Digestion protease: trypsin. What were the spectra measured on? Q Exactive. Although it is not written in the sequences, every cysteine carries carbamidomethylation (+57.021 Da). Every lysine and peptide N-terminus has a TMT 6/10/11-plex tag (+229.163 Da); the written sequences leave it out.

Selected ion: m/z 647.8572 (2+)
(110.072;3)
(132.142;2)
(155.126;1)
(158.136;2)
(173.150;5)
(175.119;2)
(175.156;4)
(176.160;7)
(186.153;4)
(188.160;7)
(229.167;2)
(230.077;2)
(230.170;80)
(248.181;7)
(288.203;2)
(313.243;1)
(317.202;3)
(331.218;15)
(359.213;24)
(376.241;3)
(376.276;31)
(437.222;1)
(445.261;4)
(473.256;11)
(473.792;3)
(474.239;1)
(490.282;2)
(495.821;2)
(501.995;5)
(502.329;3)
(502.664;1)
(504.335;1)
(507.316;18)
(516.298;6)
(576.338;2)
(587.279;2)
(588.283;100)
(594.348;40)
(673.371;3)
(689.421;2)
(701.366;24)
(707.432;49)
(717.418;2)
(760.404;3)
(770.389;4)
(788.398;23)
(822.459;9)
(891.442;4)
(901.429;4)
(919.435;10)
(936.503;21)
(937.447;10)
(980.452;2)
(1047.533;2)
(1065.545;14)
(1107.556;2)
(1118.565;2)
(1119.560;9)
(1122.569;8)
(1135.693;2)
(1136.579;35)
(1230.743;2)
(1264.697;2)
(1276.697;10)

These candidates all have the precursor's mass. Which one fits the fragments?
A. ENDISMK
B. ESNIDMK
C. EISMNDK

A.

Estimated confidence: near certain, 99%
Ion assignments:
internal-ND 230.077
tag ion 230.170
a1 331.218
b1 359.213
y1 376.276
a2 445.261
b2 473.256
y2 507.316
y3-H2O 576.338
b3 588.283
y3 594.348
a4 673.371
y4-H2O 689.421
b4 701.366
y4 707.432
a5 760.404
b5-H2O 770.389
b5 788.398
y5 822.459
a6 891.442
b6-H2O 901.429
b6 919.435
y6 936.503